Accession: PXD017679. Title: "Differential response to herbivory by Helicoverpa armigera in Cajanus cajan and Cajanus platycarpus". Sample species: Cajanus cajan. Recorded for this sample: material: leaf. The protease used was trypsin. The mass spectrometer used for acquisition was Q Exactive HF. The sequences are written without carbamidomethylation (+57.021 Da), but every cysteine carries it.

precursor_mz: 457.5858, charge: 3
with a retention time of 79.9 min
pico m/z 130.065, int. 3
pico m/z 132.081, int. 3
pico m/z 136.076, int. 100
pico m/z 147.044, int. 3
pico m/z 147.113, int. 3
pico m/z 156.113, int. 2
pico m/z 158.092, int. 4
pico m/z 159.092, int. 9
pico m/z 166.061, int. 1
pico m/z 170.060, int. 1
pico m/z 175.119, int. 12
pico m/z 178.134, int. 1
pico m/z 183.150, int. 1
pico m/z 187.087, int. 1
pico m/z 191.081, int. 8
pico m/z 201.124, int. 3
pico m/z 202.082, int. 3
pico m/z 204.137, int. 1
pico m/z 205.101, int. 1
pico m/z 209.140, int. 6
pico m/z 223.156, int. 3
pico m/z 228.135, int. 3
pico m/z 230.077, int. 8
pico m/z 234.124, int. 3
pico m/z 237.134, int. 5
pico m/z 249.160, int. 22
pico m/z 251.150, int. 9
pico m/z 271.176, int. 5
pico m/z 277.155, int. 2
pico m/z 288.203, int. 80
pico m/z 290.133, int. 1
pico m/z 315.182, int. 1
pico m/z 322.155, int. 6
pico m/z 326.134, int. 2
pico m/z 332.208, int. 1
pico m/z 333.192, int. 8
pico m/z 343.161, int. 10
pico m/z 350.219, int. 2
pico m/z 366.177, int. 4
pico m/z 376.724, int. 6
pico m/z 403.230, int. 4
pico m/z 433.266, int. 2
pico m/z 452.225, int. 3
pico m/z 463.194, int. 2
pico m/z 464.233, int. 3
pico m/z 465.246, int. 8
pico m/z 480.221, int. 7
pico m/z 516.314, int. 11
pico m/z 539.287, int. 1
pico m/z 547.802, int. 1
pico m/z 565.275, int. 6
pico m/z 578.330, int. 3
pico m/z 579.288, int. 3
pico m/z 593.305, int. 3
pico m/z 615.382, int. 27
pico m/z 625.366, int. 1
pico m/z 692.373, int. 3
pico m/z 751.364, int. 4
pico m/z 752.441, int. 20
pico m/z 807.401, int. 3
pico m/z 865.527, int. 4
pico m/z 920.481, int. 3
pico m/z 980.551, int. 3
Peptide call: YLNDLHVLDLR - high
Modifications: none
Error: +0.1 ppm
Bond coverage: 9 of 10
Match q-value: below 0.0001
Protein match: Acyl-CoA-binding domain-containing protein 4 (KK1_010463, A0A151TW45)
Observed mass: 1369.736 Da
Order not shown by the fragments: Y1-L2
Peaks accounted for: 175.119 [y1 +R], 288.203 [y2 +L], 403.230 [y3 +D], 516.314 [y4 +L], 615.382 [y5 +V], 752.441 [y6 +H], 376.724 [y6²⁺], 865.527 [y7 +L], 433.266 [y7²⁺], 980.551 [y8 +D], 547.802 [y9²⁺ +N], 277.155 [b2 +YL], 158.092 [y1-NH3], 271.176 [y2-NH3], 539.287 [y9-NH3²⁺], 249.160 [a2], 202.082 [internal-ND-CO], 209.140 [internal-HV-CO], 223.156 [internal-LH-CO], 228.135 [internal-LN], 230.077 [internal-ND], 237.134 [internal-HV], 251.150 [internal-LH], 343.161 [internal-LND], 350.219 [internal-LHV], 366.177 [internal-DLH], 465.246 [internal-DLHV], 480.221 [internal-NDLH], 136.076 [immonium Y]